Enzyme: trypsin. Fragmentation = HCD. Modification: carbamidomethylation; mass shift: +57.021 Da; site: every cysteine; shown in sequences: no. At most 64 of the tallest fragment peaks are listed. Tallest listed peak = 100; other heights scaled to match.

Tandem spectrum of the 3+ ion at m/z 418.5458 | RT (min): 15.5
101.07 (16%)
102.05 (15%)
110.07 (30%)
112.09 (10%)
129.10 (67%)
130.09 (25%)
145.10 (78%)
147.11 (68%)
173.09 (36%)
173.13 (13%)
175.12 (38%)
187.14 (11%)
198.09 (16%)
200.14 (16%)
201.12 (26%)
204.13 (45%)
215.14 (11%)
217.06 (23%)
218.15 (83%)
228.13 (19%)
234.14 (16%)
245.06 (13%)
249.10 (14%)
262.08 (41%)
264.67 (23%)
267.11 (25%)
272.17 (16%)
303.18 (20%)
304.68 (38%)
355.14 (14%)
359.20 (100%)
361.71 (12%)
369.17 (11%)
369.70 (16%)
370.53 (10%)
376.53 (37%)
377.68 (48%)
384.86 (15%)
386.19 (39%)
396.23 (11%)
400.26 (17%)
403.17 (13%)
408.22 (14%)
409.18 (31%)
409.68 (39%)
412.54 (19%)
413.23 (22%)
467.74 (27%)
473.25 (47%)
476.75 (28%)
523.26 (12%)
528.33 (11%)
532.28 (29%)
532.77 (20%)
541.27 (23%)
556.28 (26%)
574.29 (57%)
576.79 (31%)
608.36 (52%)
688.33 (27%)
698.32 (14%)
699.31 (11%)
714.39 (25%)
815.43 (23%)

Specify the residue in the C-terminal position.
K (lysine).

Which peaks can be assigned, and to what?
y1 +K 147.11; y2 +A 218.15; y5 +GRP 528.33; y5 2+ 264.67; y7 +GE 714.39; y8 +T 815.43; y8 2+ 408.22; y9 2+ +H 476.75; y10 2+ +E 541.27; y11 2+ +A 576.79; y11 3+ 384.86; b2 +TA 173.09; y1-H2O 129.10; y1-NH3 130.09; y2-H2O 200.14; y2-NH3 201.12; y9-H2O 2+ 467.74; a2 145.10; precursor-H2O 3+ 412.54; Imm-E 102.05; Imm-H 110.07; Imm-R-NH3 112.09

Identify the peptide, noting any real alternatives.
TAEHTGEGRPAK - 0.99